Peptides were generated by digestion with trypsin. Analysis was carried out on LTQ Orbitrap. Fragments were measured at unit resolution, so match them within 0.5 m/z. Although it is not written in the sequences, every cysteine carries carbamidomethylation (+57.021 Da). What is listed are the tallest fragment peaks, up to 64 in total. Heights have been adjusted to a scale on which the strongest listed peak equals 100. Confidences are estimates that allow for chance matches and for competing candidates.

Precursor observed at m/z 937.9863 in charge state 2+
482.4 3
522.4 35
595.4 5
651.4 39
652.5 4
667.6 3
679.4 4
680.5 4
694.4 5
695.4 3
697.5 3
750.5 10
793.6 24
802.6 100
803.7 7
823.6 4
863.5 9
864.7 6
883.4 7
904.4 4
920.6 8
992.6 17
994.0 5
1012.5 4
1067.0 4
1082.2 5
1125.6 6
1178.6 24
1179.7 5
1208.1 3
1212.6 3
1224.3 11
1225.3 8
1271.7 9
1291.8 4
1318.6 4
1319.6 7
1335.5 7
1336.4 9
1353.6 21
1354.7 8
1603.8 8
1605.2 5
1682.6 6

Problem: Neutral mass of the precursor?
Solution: It comes to 1873.958 Da, via (m/z − 1.00728) × 2.

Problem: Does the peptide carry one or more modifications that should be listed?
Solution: Modifications to report: none.

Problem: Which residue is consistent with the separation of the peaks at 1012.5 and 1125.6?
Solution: The step is 113.1; leucine or isoleucine (L/I) has residue mass 113.1 and matches it.

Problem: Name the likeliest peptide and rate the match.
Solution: TGIPNTLWELVEPYSR
Conf.: confident
Not ruled out: -

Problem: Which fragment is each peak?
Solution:
  802.6 y13^2+
  651.4 y5
  522.4 y4
  1178.6 y9
  793.6 y13-H2O^2+
  1353.6 b12
  992.6 y8
  750.5 y6
  863.5 y7
  1603.8 y13
  1354.7 b12 13C
  883.4 b8
  1125.6 b10
  1179.7 y9 13C
  679.4 b7-H2O
  1291.8 y10
  1012.5 b9
  652.5 y5 13C
  697.5 b7

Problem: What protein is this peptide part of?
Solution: Os03g0147400 protein (LOC_Os03g05390, Q10RS7), residues 427 to 442.

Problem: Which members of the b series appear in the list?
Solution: b7, b8, b9, b10 and b12.

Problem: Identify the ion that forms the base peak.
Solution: m/z 802.6 is y13^2+: the last 13 residues (PNTLWELVEPYSR), charge 2+.

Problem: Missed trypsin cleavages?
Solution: Missed cleavages: none.